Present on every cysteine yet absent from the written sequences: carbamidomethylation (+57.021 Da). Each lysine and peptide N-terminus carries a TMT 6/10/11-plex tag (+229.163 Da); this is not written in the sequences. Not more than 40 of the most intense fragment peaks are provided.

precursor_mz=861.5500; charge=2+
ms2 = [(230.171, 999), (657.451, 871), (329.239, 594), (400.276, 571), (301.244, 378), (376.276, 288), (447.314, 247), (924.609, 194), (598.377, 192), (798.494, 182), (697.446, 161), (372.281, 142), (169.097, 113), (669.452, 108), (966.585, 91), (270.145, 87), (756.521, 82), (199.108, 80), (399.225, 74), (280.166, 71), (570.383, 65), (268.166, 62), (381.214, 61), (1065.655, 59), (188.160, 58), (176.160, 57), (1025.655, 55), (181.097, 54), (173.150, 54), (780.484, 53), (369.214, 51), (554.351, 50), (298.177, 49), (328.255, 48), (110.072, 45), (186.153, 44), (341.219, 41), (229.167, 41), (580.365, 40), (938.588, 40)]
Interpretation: VAPTVTPAVPLAK (firm)
Calculated monoisotopic mass: 1721.0857 Da
Error: -0.1 ppm
Bonds covered: 9 of 12
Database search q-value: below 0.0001
Protein match: Obscurin (Obscn, A2AAJ9)
Position in protein: 6054-6066
Protein's organism: Mus musculus
Observed mass: 1721.085 Da
Stretches of unproven order: P3-T4, P7-A8, P10-L11
Peak assignments:
169.10 internal-AP
181.10 internal-PT-H2O
199.11 internal-PT
230.17 whole tag
268.17 internal-PAV
270.15 internal-APT
280.17 internal-PTV-H2O
298.18 internal-PTV
301.24 a1
329.24 b1
369.21 internal-APTV
372.28 a2
376.28 y1
399.23 internal-PTVT
400.28 b2
447.31 y2
554.35 y9-NH3++
570.38 a4
580.37 b4-H2O
598.38 b4
657.45 y4
669.45 a5
697.45 b5
756.52 y5
780.48 b6-H2O
798.49 b6
924.61 y7
938.59 a8
966.59 b8
1025.66 y8
1065.66 b9

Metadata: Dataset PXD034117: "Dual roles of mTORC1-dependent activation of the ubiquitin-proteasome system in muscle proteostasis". The sample comes from Mus musculus. Sample conditions: material: skeletal muscle. The digest was prepared with trypsin. Instrument of acquisition: Q Exactive HF.